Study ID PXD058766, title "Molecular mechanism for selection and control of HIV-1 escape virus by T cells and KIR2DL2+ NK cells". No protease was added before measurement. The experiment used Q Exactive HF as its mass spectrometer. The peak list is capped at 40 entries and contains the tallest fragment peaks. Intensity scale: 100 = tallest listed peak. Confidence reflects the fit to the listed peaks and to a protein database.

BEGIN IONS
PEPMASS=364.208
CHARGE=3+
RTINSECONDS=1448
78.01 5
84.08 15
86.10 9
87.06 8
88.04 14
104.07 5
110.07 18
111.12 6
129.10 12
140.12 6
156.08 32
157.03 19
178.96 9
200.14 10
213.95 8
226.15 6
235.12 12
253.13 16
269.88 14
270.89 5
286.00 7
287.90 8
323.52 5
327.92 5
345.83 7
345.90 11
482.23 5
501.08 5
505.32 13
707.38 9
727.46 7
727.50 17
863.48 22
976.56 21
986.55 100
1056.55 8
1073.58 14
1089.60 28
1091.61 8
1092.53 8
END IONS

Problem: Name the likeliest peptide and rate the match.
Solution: NLRPKTQPH - very strong

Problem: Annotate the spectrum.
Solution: 84.08 = imm K-NH3 | 86.10 = imm L/I | 87.06 = a1 | 110.07 = imm H | 156.08 = y1 | 200.14 = a2 | 235.12 = y2-H2O | 253.13 = y2 | 482.23 = y4 | 707.38 = y6 | 863.48 = y7 | 976.56 = y8

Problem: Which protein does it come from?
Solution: General transcription factor 3C polypeptide 1 (GTF3C1, Q12789, Homo sapiens), residues 503 to 511.

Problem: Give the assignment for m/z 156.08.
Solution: Ion: y1. m/z: 156.08. Corresponds to the last residue (H), charge 1+.

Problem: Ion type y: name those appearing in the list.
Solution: y1, y2, y4, y6, y7 and y8.